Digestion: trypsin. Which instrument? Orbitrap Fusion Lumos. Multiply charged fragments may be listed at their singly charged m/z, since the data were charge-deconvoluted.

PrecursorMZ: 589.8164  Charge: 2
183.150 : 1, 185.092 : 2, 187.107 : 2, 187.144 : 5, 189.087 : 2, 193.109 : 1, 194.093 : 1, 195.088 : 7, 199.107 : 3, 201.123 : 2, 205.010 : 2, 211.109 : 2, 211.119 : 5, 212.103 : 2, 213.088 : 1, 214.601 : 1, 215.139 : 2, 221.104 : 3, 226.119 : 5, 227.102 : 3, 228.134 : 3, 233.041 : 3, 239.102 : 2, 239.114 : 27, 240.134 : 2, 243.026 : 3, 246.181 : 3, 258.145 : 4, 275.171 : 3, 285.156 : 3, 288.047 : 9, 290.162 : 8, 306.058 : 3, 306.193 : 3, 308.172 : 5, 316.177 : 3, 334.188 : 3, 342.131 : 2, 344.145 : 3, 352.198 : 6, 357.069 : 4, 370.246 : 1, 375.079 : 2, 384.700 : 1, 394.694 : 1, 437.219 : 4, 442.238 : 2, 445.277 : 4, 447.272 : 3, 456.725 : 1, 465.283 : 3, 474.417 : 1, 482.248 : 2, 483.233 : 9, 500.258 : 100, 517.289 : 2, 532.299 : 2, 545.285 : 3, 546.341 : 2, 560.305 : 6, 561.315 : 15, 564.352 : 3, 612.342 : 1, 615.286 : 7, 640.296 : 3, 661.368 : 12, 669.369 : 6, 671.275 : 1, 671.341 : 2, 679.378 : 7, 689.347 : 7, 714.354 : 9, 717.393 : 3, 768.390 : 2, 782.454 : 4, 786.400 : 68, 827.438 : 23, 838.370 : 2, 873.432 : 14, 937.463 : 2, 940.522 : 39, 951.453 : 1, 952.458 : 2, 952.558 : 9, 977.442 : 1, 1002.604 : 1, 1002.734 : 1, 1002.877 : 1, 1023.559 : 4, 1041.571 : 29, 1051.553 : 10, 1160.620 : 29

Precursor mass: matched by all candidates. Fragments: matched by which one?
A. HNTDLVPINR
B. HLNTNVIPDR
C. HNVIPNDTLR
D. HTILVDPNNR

Option D.

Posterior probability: 0.99
What each peak is: y4 = 500.258 | y8 = 940.522 | y9 = 1041.571 | b2 = 239.114 | y7 = 827.438 | b6-H2O = 661.368 | y6 = 714.354 | y4-NH3 = 483.233 | b6 = 679.378 | y5 = 615.286 | b3 = 352.198 | a2 = 211.119 | internal TI-CO = 187.144 | y9-H2O = 1023.559 | b3-H2O = 334.188 | b4-H2O = 447.272 | b4 = 465.283 | b2-H2O = 221.104 | b5 = 564.352 | internal TI = 215.139 | b5-H2O = 546.341 | internal DP-CO = 185.092 | internal PN = 212.103 | y4-H2O = 482.248 | internal DP = 213.088